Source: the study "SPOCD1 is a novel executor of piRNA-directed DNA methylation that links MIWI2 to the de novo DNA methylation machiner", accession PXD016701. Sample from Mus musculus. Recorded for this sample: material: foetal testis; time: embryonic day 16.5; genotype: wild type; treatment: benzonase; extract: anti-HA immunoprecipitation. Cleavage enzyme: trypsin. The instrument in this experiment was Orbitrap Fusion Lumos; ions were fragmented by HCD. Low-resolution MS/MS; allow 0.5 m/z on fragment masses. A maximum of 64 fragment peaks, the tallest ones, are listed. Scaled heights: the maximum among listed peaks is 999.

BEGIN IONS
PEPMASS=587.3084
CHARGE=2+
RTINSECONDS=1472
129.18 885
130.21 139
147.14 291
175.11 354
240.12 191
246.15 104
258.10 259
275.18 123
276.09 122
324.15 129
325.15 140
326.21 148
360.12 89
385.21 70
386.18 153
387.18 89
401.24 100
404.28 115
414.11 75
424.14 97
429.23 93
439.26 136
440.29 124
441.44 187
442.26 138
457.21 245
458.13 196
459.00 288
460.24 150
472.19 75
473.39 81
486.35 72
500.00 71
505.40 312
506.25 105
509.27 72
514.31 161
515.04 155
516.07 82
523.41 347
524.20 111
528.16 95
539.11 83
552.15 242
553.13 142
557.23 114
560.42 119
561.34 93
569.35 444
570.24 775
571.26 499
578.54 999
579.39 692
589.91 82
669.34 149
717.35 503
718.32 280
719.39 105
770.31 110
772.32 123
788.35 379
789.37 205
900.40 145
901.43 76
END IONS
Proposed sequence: AGEKAPDTKEK [99%]
Molecular formula: C49H84N14O19; Calculated monoisotopic mass: 1172.6037 Da; Precursor mass error: -1.3 ppm; Explained intensity: 44%; Bond coverage: 8 of 10; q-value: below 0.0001; Protein's organism: Mus musculus; Observed mass: 1172.602 Da; Residues whose order the peaks leave open: A1-G2, P6-D7
Identified fragments: y1 (147.14), y2 (276.09), y3 (404.28), y4 (505.40), y6 (717.35), y7 (788.35), y9 2+ (523.41), b3 (258.10), b4 (386.18), b5 (457.21), b7 (669.34), b8 (770.31), b3-H2O (240.12), b5-H2O (439.26), a5 (429.23), b2 or y1-H2O (129.18), precursor-H2O 2+ (578.54), y4 13C (506.25), y6 13C (718.32), y7 13C (789.37)